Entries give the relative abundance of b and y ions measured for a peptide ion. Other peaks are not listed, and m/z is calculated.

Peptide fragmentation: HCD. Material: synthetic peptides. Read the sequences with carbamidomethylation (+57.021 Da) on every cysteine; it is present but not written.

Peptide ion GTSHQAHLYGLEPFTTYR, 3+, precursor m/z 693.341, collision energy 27
<pre>
x 1359.694 | y 30 | assignment y11,
x 1294.617 | y 100 | assignment b12,
x 1246.610 | y 200 | assignment y10,
x 1165.575 | y 50 | assignment b11,
x 1083.547 | y 300 | assignment y9,
x 1052.491 | y 50 | assignment b10,
x 1026.526 | y 40 | assignment y8,
x 995.469 | y 20 | assignment b9,
x 960.474 | y 60 | assignment y16^2,
x 916.958 | y 50 | assignment y15^2,
x 913.441 | y 240 | assignment y7,
x 848.428 | y 20 | assignment y14^2,
x 832.406 | y 110 | assignment b8,
x 784.399 | y 1000 | assignment y6,
x 769.873 | y 10 | assignment b14^2,
x 719.322 | y 150 | assignment b7,
x 696.339 | y 10 | assignment b13^2,
x 687.346 | y 160 | assignment y5,
x 647.812 | y 600 | assignment b12^2,
x 583.291 | y 250 | assignment b11^2,
x 582.263 | y 20 | assignment b6,
x 540.278 | y 70 | assignment y4,
x 526.749 | y 350 | assignment b10^2,
x 511.226 | y 40 | assignment b5,
x 498.238 | y 220 | assignment b9^2,
x 439.230 | y 20 | assignment y3,
x 416.707 | y 270 | assignment b8^2,
x 392.703 | y 320 | assignment y6^2,
x 383.167 | y 10 | assignment b4,
x 360.165 | y 270 | assignment b7^2,
x 338.182 | y 10 | assignment y2,
x 175.119 | y 10 | assignment y1
</pre>

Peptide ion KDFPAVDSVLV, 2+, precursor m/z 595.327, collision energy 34
<pre>
x 1072.567 | y 150 | assignment b10,
x 959.483 | y 1000 | assignment b9,
x 860.415 | y 660 | assignment b8,
x 799.456 | y 10 | assignment y8,
x 773.383 | y 300 | assignment b7,
x 658.356 | y 360 | assignment b6,
x 559.287 | y 330 | assignment b5,
x 488.250 | y 40 | assignment b4,
x 430.711 | y 110 | assignment b8^2,
x 391.198 | y 210 | assignment b3,
x 387.195 | y 70 | assignment b7^2,
x 330.239 | y 20 | assignment y3,
x 329.682 | y 70 | assignment b6^2,
x 280.147 | y 20 | assignment b5^2,
x 244.129 | y 70 | assignment b2,
x 231.170 | y 980 | assignment y2,
x 118.086 | y 310 | assignment y1
</pre>

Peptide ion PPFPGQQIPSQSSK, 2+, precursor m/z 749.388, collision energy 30
<pre>
x 1303.664 | y 83 | assignment y12,
x 1156.596 | y 583 | assignment y11,
x 865.457 | y 750 | assignment b8,
x 752.373 | y 250 | assignment b7,
x 746.404 | y 83 | assignment y7,
x 700.862 | y 250 | assignment y13^2,
x 652.336 | y 167 | assignment y12^2,
x 633.320 | y 1000 | assignment y6,
x 578.801 | y 417 | assignment y11^2,
x 536.267 | y 83 | assignment y5,
x 449.235 | y 83 | assignment y4,
x 342.181 | y 417 | assignment b3,
x 321.177 | y 250 | assignment y3,
x 234.145 | y 250 | assignment y2,
x 195.113 | y 83 | assignment b2,
x 147.113 | y 250 | assignment y1
</pre>